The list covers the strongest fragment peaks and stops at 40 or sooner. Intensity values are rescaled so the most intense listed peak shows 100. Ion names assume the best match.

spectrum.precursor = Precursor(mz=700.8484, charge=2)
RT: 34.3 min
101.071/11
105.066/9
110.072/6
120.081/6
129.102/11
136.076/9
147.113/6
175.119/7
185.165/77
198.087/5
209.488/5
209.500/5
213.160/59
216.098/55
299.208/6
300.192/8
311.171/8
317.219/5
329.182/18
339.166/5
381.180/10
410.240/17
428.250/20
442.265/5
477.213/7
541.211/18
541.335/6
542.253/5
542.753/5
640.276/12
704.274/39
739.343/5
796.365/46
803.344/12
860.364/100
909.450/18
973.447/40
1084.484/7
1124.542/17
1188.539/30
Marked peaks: y(1) +K = 147.113, y(3) +M[Oxidation]S = 381.180, y(4) +C[Carbamidomethyl] = 541.211, y(5) +Y = 704.274, y(6) +V = 803.344, y(7) +G = 860.364, y(8) +I = 973.447, y(10) +SQ = 1188.539, b(2) +VL = 213.160, b(3) +S = 300.192, b(4) +Q = 428.250, b(5) +I = 541.335, y(1)-H2O = 129.102, y(4)-CH4SO = 477.213, y(5)-CH4SO = 640.276, y(6)-CH4SO = 739.343, y(7)-CH4SO = 796.365, y(8)-CH4SO = 909.450, y(9)-NH3 = 1084.484, y(9)-H2O 2+ = 542.253, y(10)-CH4SO = 1124.542, b(4)-H2O = 410.240, a(2) = 185.165, internal-SQ-H2O = 198.087, internal-SQ = 216.098, internal-LSQ-H2O = 311.171, internal-LSQ = 329.182, internal-LSQI = 442.265, imm(Q) = 101.071, imm(Y) = 136.076, y(9)-H2O 2+ isotope = 542.753
Candidates, best first:
- VLSQIGVYC[Carbamidomethyl]M[Oxidation]SK (99%)
Precursor error: -1.2 ppm
Explained intensity: 93%
Source protein: SDR family oxidoreductase (H16_A1325, Q0KC06)
Measured neutral mass: 1399.682 Da
Residues the ladder does not order: V1-L2, M10-S11

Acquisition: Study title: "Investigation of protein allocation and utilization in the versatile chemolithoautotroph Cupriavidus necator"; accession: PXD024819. This one is from Cupriavidus necator H16. Experimental condition: strain: H16 (DSM 428); genome: GCA_000009285.2; material: whole cells; setting: chemostat steady state; medium: minimal medium, ammonium limitation (fructose carbon source); dilution rate: 0.20 per hour. Protein cleavage by trypsin. Spectra were recorded on Q Exactive HF using HCD fragmentation.